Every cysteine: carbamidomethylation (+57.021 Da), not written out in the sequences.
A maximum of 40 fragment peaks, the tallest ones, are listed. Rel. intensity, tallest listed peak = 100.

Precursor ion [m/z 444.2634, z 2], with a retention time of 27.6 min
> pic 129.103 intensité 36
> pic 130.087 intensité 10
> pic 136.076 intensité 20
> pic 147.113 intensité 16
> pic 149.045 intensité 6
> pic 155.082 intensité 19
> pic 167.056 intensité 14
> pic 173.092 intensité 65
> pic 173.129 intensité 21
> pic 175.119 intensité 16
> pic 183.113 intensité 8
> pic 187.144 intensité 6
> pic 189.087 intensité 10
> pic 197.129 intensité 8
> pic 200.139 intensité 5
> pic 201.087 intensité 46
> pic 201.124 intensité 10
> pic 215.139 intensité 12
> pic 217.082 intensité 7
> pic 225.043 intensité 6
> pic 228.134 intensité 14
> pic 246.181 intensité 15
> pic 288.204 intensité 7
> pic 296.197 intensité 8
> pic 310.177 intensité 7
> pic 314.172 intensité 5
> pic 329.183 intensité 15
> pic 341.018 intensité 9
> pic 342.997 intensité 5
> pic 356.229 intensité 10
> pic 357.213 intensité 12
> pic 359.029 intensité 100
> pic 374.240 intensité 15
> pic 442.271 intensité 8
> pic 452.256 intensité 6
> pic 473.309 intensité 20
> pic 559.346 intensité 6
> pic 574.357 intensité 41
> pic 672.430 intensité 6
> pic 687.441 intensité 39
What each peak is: 129.103 y(1)-18; 130.087 y(1)-17; 147.113 y(1); 173.092 a(2); 173.129 int TV-28; 183.113 int TV-18; 187.144 int LT-28; 197.129 int LT-18; 200.139 int VQ-28; 201.087 b(2); 201.124 int TV; 215.139 int LT; 228.134 int VQ; 246.181 y(2); 314.172 b(3); 329.183 int TVQ; 356.229 y(3)-18; 357.213 y(3)-17; 374.240 y(3); 473.309 y(4); 574.357 y(5); 687.441 y(6)
Proposed peptide: AELTVQVK (prob. 99%)
Mods: none; Molecular formula: C39H70N10O13; Monoisotopic mass: 886.5124 Da; Precursor error: -0.2 ppm; Backbone bonds with an ion: 6 of 7; From protein: Poliovirus receptor (PVR, P15151)

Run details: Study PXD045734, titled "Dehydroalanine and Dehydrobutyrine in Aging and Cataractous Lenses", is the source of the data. The specimen is from Homo sapiens. Recorded for this sample: material: lens fiber cells; extract: urea-insoluble fraction. The digest was prepared with trypsin. The spectra come from Q Exactive, and fragmentation was by HCD.